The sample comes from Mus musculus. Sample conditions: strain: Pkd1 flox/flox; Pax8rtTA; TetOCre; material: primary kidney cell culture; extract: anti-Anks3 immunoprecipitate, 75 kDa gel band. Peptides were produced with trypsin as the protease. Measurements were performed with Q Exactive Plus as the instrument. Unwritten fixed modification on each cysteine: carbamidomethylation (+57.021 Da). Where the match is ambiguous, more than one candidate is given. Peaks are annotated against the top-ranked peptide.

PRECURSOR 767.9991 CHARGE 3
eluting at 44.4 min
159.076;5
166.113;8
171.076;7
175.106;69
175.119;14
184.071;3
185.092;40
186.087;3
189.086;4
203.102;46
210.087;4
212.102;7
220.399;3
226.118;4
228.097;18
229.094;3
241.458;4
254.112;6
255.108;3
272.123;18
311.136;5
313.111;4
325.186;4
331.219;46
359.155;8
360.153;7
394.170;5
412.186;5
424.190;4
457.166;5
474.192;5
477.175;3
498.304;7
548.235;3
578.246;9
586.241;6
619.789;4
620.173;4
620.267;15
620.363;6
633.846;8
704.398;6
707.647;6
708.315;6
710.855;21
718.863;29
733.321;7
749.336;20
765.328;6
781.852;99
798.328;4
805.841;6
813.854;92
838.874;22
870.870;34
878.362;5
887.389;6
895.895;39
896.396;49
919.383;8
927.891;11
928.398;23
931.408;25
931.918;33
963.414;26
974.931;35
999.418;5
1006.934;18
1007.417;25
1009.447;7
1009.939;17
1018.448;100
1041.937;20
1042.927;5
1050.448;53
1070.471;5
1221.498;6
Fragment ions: 1018.448 y17-CH4SO^2 | 781.852 y12-CH4SO^2 | 813.854 y12^2 | 175.106 a2 | 1050.448 y17^2 | 896.396 y14-CH4SO^2 M+1 | 331.219 y2 | 203.102 b2 | 185.092 b2-H2O | 895.895 y14-CH4SO^2 | 974.931 y16-CH4SO^2 | 870.870 y13^2 | 963.414 y15^2 | 928.398 y14^2 M+1 | 838.874 y13-CH4SO^2 | 749.336 y5 | 1041.937 y17-NH3^2 | 1006.934 y16^2 | 272.123 b3-H2O | 175.119 y1 | 927.891 y14^2 | 578.246 y8^2 | 919.383 y14-NH3^2 | 166.113 y2^2 | 359.155 b4-H2O | 212.102 internal NP | 171.076 internal TS-H2O | 360.153 internal SSAN | 765.328 y11^2 | 708.315 y10^2 | 887.389 b9 | 159.076 internal SA | 189.086 internal TS | 325.186 internal PNL | 424.190 internal LM[+15.9949]Y | 229.094 internal NN | 186.087 internal AN
Putative peptide: TTSSANNPNLM[+15.9949]YQDECD[+14.0157]RR
Reliability: 0.45
Alternatives: TTSSANNPNLM[+15.9949]YQDE[+14.0157]CDRR (confidence 0.40)
These differ only in where the modification sits.
Protein: Probable ATP-dependent RNA helicase DDX17 (Ddx17, Q501J6)
Location: 490-508
Species: Mus musculus
Precursor neutral mass: 2300.975 Da